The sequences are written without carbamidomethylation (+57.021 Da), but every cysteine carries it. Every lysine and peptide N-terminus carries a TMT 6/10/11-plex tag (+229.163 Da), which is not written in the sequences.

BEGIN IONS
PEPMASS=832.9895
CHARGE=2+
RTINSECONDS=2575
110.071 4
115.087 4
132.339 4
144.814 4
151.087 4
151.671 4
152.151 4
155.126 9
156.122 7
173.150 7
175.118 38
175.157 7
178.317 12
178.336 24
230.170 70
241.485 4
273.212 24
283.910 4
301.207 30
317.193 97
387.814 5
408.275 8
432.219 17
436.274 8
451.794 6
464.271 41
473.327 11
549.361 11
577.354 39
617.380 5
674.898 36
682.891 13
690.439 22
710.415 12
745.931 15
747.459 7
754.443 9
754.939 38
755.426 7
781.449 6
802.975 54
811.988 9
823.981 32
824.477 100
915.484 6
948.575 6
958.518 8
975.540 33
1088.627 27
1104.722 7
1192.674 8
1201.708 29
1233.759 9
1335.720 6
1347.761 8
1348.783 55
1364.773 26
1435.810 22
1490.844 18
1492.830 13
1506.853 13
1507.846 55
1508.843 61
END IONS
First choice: AYLLGKEDAAR, probability 0.99
Modified residues: only the fixed ones
Chemical formula: C69[13C]8H127N17[15N]2O21
Mass error: -1.1 ppm
Bond coverage: 10 of 10
From protein: Sequestosome-1 (SQSTM1, Q13501)
Position in protein: 8-18
Taxon: Homo sapiens
Neutral mass: 1663.964 Da
Stretches of unproven order: none
Fragment annotation: 175.118 [y(1)], 230.170 [cleaved tag], 273.212 [a(1)], 301.207 [b(1)], 317.193 [y(3)], 432.219 [y(4)], 436.274 [a(2)], 464.271 [b(2)], 549.361 [a(3)], 577.354 [b(3)], 617.380 [b(7)²⁺], 674.898 [b(8)²⁺], 682.891 [y(10)²⁺], 690.439 [b(4)], 710.415 [b(9)²⁺], 745.931 [b(10)²⁺], 747.459 [b(5)], 823.981 [precursor-H2O²⁺], 824.477 [precursor-NH3²⁺], 958.518 [y(7)-NH3], 975.540 [y(7)], 1088.627 [y(8)], 1104.722 [b(6)], 1201.708 [y(9)], 1233.759 [b(7)], 1348.783 [b(8)], 1364.773 [y(10)], 1490.844 [b(10)]

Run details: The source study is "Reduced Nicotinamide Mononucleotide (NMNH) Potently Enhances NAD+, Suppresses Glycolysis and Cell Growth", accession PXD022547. Species of origin: Homo sapiens. Sample details: material: cultured cells. enzyme=trypsin. Spectra were acquired by HCD fragmentation; the instrument was Orbitrap Fusion Lumos.